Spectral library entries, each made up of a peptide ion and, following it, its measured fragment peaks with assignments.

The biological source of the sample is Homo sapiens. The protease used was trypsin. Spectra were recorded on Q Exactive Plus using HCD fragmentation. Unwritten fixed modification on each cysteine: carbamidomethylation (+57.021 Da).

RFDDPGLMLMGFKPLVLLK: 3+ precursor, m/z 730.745
[
mz 101.071 intens 5
mz 102.055 intens 7
mz 104.053 intens 49 (immonium M)
mz 110.071 intens 19
mz 116.071 intens 6
mz 120.081 intens 37 (immonium F)
mz 129.102 intens 75 (y1-H2O)
mz 130.086 intens 29 (y1-NH3)
mz 136.076 intens 8
mz 147.113 intens 47 (y1)
mz 157.134 intens 4
mz 159.092 intens 12
mz 173.129 intens 5
mz 175.119 intens 14
mz 183.149 intens 25 (internal-PL-CO)
mz 199.180 intens 9
mz 201.123 intens 8
mz 211.144 intens 25 (internal-PL)
mz 217.134 intens 38
mz 227.103 intens 9
mz 228.134 intens 7
mz 229.117 intens 6
mz 242.187 intens 5 (y2-H2O)
mz 245.129 intens 24
mz 260.196 intens 22 (y2)
mz 268.166 intens 6 (internal-PGL)
mz 276.170 intens 5 (internal-FK)
mz 302.151 intens 4 (internal-GLM)
mz 303.178 intens 9
mz 310.212 intens 27 (internal-PLV)
mz 356.171 intens 27
mz 373.280 intens 10 (y3)
mz 375.235 intens 5
mz 395.301 intens 6
mz 400.190 intens 4
mz 401.193 intens 7 (b7++)
mz 419.203 intens 16 (b3)
mz 423.296 intens 22 (internal-PLVL)
mz 438.307 intens 11 (internal-KPLV)
mz 466.718 intens 6 (b8++)
mz 469.256 intens 14
mz 472.350 intens 6 (y4)
mz 507.839 intens 8 (y9++)
mz 516.223 intens 5 (b4-H2O)
mz 522.305 intens 9
mz 523.259 intens 5 (b9++)
mz 527.277 intens 11
mz 534.230 intens 100 (b4)
mz 536.379 intens 10 (internal-PLVLL)
mz 551.393 intens 6
mz 570.301 intens 5
mz 573.359 intens 7 (y10++)
mz 573.859 intens 7 (y10++ isotope)
mz 623.352 intens 20
mz 642.398 intens 10
mz 664.477 intens 9
mz 674.369 intens 4
mz 682.485 intens 43 (y6)
mz 684.348 intens 5
mz 688.304 intens 45 (b6)
mz 755.486 intens 7
mz 773.411 intens 14
mz 774.402 intens 7
mz 785.410 intens 4
mz 799.372 intens 16
mz 801.387 intens 79 (b7)
mz 809.429 intens 41
mz 810.579 intens 9 (y7)
mz 860.446 intens 5
mz 868.575 intens 7
mz 886.520 intens 11 (y16++)
mz 895.466 intens 5
mz 900.415 intens 4
mz 904.435 intens 13 (a8)
mz 911.394 intens 5
mz 921.448 intens 5
mz 928.415 intens 44
mz 932.428 intens 62 (b8)
mz 934.420 intens 11
mz 956.501 intens 19
mz 957.487 intens 10
mz 999.613 intens 8
mz 1014.670 intens 28 (y9)
mz 1017.517 intens 12 (a9)
mz 1025.466 intens 5
mz 1035.539 intens 6
mz 1045.513 intens 25 (b9)
mz 1053.551 intens 80
mz 1138.550 intens 7
mz 1145.710 intens 18 (y10)
mz 1147.711 intens 4
mz 1176.545 intens 10 (b10)
mz 1177.548 intens 10 (b10 isotope)
mz 1233.555 intens 11
mz 1234.573 intens 7
mz 1258.799 intens 7 (y11)
mz 1352.641 intens 5 (a12)
mz 1380.650 intens 12 (b12)
mz 1397.670 intens 9
mz 1399.661 intens 5
]
Conf.: 99%

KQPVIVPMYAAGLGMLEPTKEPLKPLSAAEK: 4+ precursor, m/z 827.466
[
mz 101.071 intens 10 (immonium Q)
mz 102.055 intens 6 (immonium E)
mz 104.053 intens 8 (immonium M)
mz 110.071 intens 15
mz 120.081 intens 33 (b2-H2O++)
mz 129.066 intens 6 (internal-AG)
mz 129.102 intens 100 (y1-H2O)
mz 130.065 intens 4
mz 130.086 intens 10 (y1-NH3)
mz 136.076 intens 51 (immonium Y)
mz 143.118 intens 8 (internal-GL-CO)
mz 147.113 intens 18 (y1)
mz 157.134 intens 5
mz 159.092 intens 9
mz 169.133 intens 19 (internal-PV-CO)
mz 171.113 intens 6 (internal-GL)
mz 173.129 intens 6 (internal-LS-CO)
mz 175.119 intens 14
mz 183.149 intens 6 (internal-PL-CO)
mz 185.128 intens 6
mz 185.164 intens 11 (internal-VI-CO)
mz 187.143 intens 4
mz 197.129 intens 28 (internal-PV)
mz 199.107 intens 4 (internal-PT)
mz 199.181 intens 8
mz 200.139 intens 10
mz 201.105 intens 5 (y4-NH3++)
mz 201.123 intens 10 (internal-LS)
mz 211.144 intens 5 (internal-PL)
mz 213.160 intens 6 (internal-VI)
mz 215.139 intens 6 (internal-LE-CO)
mz 222.124 intens 7
mz 226.118 intens 6 (internal-QP)
mz 228.135 intens 5 (internal-GLG)
mz 229.099 intens 6 (internal-PM)
mz 235.108 intens 4 (internal-YA)
mz 239.150 intens 18 (b2-H2O)
mz 240.134 intens 17 (b2-NH3)
mz 243.134 intens 5 (internal-LE)
mz 244.164 intens 4
mz 257.159 intens 10 (b2)
mz 296.196 intens 4
mz 298.175 intens 4 (internal-PLS)
mz 310.212 intens 33 (internal-PVI)
mz 327.203 intens 9 (internal-PTK)
mz 339.239 intens 5 (internal-PLK)
mz 381.286 intens 6
mz 381.748 intens 10 (b7++)
mz 392.162 intens 8 (internal-PMY)
mz 393.250 intens 5
mz 409.281 intens 14 (internal-PVIV)
mz 456.239 intens 4
mz 463.200 intens 7 (internal-PMYA)
mz 491.260 intens 5
mz 505.258 intens 8 (y5)
mz 528.801 intens 5 (b9++)
mz 534.237 intens 4 (internal-PMYAA)
mz 563.290 intens 4
mz 564.320 intens 12 (b10++)
mz 566.369 intens 10 (b5)
mz 579.314 intens 4
mz 628.347 intens 8 (b12++)
mz 648.407 intens 4 (b6-NH3)
mz 665.435 intens 25 (b6)
mz 697.396 intens 4 (y7-H2O)
mz 698.360 intens 4 (y7-NH3)
mz 715.399 intens 30 (y7)
mz 735.434 intens 6
mz 743.446 intens 6
mz 754.939 intens 27 (y14++)
mz 763.415 intens 5
mz 810.955 intens 4 (y15-NH3++)
mz 819.452 intens 7 (y15++)
mz 844.486 intens 5
mz 875.994 intens 8 (y16++)
mz 881.461 intens 7 (y25+++)
mz 893.532 intens 23 (b8)
mz 941.507 intens 7 (y17++)
mz 970.032 intens 31 (y18++)
mz 971.521 intens 8
mz 981.512 intens 5
mz 982.503 intens 6
mz 999.526 intens 4
mz 1027.065 intens 5
mz 1053.636 intens 19 (y10)
mz 1054.610 intens 6
mz 1055.091 intens 20 (y20++)
mz 1090.604 intens 15 (y21++)
mz 1126.118 intens 13 (y22++)
mz 1127.593 intens 9 (b21++)
mz 1182.636 intens 7
mz 1207.625 intens 8
mz 1208.141 intens 5
mz 1256.676 intens 5
mz 1273.668 intens 4
mz 1321.713 intens 23 (y25++)
mz 1341.777 intens 24
mz 1343.768 intens 5
mz 1406.694 intens 6
mz 1508.868 intens 11 (y14)
]
Conf.: 99%